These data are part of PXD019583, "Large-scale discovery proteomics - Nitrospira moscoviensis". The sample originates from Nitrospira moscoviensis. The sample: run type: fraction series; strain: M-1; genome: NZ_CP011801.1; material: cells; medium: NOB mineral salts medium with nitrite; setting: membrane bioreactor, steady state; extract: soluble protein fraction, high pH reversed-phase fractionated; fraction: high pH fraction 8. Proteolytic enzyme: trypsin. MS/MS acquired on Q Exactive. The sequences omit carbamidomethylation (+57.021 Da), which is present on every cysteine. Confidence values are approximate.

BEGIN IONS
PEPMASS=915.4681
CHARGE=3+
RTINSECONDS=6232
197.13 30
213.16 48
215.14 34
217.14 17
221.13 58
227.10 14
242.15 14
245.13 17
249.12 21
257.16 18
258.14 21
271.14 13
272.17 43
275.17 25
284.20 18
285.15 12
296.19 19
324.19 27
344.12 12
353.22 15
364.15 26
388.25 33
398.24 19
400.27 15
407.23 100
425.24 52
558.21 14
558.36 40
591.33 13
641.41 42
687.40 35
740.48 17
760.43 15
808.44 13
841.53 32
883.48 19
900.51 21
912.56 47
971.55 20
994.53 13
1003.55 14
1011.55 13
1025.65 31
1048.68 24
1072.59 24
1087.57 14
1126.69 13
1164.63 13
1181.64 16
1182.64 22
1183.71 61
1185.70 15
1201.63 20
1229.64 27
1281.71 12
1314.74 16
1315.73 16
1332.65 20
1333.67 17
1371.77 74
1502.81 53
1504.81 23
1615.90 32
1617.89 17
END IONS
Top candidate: (pyro)-QVITFDGDGNVLMGMGTLATVGALKPR - 0.99
Modified residues: cyclisation to pyroglutamate on the N-terminus | Elemental formula: C120H198N32O37S2 | Precursor error: -7.7 ppm | Explained intensity: 61% | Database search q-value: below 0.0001 | From protein: Sulfopyruvate decarboxylase, beta subunit (comE, A0A0K2G7V5) | Organism: Nitrospira moscoviensis | Neutral mass: 2743.382 Da | Order not shown by the fragments: Q1-I3, F5-V11, G22-L24, P26-R27
Ions assigned: {"int(IT-H2O)": 197.13, "int(VI)": 213.16, "int(IT)": 215.14, "int(LM-CO)": 217.14, "int(TF-CO)": 221.13, "int(GAL)": 242.15, "int(LM)": 245.13, "int(TF)": 249.12, "int(TVG)": 258.14, "int(GNV)": 271.14, "y2+": 272.17, "a3+": 296.19, "b3+": 324.19, "int(TFD)": 364.15, "y3+": 400.27, "b4-H2O+": 407.23, "b4+": 425.24, "y6+": 641.41, "y7+": 740.48, "y16++": 808.44, "y8+": 841.53, "y9+": 912.56, "y10+": 1025.65, "y11+": 1126.69, "y12+": 1183.71, "y13+": 1314.74, "y13+ M+1": 1315.73, "y14+": 1371.77, "y15+": 1502.81, "y16+": 1615.90}